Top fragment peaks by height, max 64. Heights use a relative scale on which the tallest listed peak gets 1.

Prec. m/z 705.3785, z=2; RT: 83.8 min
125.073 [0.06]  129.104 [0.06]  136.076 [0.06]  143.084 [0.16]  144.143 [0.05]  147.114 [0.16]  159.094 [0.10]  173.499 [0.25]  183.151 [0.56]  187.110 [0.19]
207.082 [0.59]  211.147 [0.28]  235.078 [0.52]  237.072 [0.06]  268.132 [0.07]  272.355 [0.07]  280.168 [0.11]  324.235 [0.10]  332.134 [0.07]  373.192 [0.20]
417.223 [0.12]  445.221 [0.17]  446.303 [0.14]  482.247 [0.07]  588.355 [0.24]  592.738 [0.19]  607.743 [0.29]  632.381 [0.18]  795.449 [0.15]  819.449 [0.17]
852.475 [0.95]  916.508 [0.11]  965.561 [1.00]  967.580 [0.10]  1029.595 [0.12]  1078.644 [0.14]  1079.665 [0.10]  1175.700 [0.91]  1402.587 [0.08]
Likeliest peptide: M[Oxidation]SPILGYWK[Carboxymethyl]IK
Probability correct: 75%
Assigned peaks: 965.56 [y7] | 852.48 [y6] | 1175.70 [y9] | 207.08 [a2] | 183.15 [int. PI-CO] | 235.08 [b2] | 211.15 [int. PI] | 588.36 [y9++] | 373.19 [int. WK[Carboxymethyl]] | 632.38 [y4] | 445.22 [b4] | 147.11 [y1] | 795.45 [y5] | 1078.64 [y8] | 446.30 [y3] | 417.22 [a4] | 324.24 [int. PIL] | 159.09 [imm. W] | 268.13 [b3-CH4SO] | 332.13 [b3] | 136.08 [imm. Y] | 129.10 [y1-H2O]

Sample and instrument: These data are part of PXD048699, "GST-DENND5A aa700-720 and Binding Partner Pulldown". The biological material was derived from Rattus norvegicus. The enzyme used for digestion was trypsin. Acquisition instrument: Orbitrap Fusion.